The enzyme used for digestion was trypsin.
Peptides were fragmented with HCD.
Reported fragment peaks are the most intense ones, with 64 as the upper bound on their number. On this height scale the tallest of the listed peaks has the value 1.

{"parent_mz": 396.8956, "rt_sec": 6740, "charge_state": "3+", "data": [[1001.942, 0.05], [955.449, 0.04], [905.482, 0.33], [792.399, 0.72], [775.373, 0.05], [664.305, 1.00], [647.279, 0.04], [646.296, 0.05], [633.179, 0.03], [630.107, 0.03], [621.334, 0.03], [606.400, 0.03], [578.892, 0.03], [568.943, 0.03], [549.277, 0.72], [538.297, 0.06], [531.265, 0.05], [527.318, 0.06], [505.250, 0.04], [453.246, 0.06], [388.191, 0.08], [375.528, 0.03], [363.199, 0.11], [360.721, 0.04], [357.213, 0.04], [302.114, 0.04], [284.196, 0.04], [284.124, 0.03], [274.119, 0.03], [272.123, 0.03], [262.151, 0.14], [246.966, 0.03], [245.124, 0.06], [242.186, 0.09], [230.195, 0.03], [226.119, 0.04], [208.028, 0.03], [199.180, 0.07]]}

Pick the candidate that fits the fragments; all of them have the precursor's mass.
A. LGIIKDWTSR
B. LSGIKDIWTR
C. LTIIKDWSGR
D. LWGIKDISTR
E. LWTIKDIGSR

The answer is A.

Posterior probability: 99%
Ion assignments:
262.151  y2
363.199  y3
549.277  y4
664.305  y5
792.399  y6
905.482  y7
453.246  y7^2
538.297  y9^2
284.196  b3
245.124  y2-NH3
531.265  y4-H2O
646.296  y5-H2O
647.279  y5-NH3
775.373  y6-NH3
388.191  y6-NH3^2
242.186  internal IK
274.119  internal DW-CO
302.114  internal DW
357.213  internal IKD